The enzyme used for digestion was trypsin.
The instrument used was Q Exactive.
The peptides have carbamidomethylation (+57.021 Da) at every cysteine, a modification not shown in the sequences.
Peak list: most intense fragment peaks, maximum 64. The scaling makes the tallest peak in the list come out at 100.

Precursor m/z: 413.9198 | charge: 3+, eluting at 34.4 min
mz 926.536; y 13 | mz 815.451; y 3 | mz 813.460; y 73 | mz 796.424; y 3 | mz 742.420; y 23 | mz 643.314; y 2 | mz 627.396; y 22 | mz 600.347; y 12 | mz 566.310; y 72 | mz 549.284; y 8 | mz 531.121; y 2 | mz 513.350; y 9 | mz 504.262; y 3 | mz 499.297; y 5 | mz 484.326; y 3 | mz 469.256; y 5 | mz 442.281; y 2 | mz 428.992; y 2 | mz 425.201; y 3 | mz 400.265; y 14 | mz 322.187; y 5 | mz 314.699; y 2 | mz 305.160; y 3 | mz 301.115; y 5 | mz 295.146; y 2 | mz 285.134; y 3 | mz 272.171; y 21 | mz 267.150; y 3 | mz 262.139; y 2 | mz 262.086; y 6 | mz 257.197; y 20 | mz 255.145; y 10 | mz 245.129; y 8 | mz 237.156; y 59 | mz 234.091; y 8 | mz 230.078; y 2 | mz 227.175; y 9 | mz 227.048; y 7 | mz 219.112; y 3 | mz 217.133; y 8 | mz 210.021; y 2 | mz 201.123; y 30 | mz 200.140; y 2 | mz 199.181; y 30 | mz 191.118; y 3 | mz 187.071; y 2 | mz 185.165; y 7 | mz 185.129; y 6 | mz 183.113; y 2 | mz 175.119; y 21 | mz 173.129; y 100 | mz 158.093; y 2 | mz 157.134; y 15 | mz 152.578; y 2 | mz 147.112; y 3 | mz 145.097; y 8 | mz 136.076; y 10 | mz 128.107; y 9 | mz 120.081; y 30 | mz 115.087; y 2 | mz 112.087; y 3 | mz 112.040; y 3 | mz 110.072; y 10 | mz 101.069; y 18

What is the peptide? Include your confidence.
TVIIADNLKPR
Match confidence: 0.99
Runners-up: none

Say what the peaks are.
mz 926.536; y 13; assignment y8 | mz 815.451; y 3; assignment ? | mz 813.460; y 73; assignment y7 | mz 796.424; y 3; assignment y7-NH3 | mz 742.420; y 23; assignment y6 | mz 643.314; y 2; assignment ? | mz 627.396; y 22; assignment y5 | mz 600.347; y 12; assignment ? | mz 566.310; y 72; assignment ? | mz 549.284; y 8; assignment ? | mz 531.121; y 2; assignment ? | mz 513.350; y 9; assignment y4 | mz 504.262; y 3; assignment ? | mz 499.297; y 5; assignment ? | mz 484.326; y 3; assignment ? | mz 469.256; y 5; assignment ? | mz 442.281; y 2; assignment ? | mz 428.992; y 2; assignment ? | mz 425.201; y 3; assignment ? | mz 400.265; y 14; assignment y3 | mz 322.187; y 5; assignment ? | mz 314.699; y 2; assignment ? | mz 305.160; y 3; assignment ? | mz 301.115; y 5; assignment internal ADN | mz 295.146; y 2; assignment ? | mz 285.134; y 3; assignment ? | mz 272.171; y 21; assignment y2 | mz 267.150; y 3; assignment ? | mz 262.139; y 2; assignment ? | mz 262.086; y 6; assignment ? | mz 257.197; y 20; assignment ? | mz 255.145; y 10; assignment y2-NH3 | mz 245.129; y 8; assignment ? | mz 237.156; y 59; assignment ? | mz 234.091; y 8; assignment ? | mz 230.078; y 2; assignment internal DN | mz 227.175; y 9; assignment internal II | mz 227.048; y 7; assignment ? | mz 219.112; y 3; assignment ? | mz 217.133; y 8; assignment ? | mz 210.021; y 2; assignment ? | mz 201.123; y 30; assignment b2 | mz 200.140; y 2; assignment ? | mz 199.181; y 30; assignment internal II-CO | mz 191.118; y 3; assignment ? | mz 187.071; y 2; assignment internal AD | mz 185.165; y 7; assignment ? | mz 185.129; y 6; assignment internal IA | mz 183.113; y 2; assignment b2-H2O | mz 175.119; y 21; assignment y1 | mz 173.129; y 100; assignment a2 | mz 158.093; y 2; assignment y1-NH3 | mz 157.134; y 15; assignment internal IA-CO | mz 152.578; y 2; assignment ? | mz 147.112; y 3; assignment ? | mz 145.097; y 8; assignment ? | mz 136.076; y 10; assignment ? | mz 128.107; y 9; assignment ? | mz 120.081; y 30; assignment ? | mz 115.087; y 2; assignment ? | mz 112.087; y 3; assignment imm R-NH3 | mz 112.040; y 3; assignment ? | mz 110.072; y 10; assignment ? | mz 101.069; y 18; assignment ?

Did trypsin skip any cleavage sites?
Zero.

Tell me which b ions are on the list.
b2.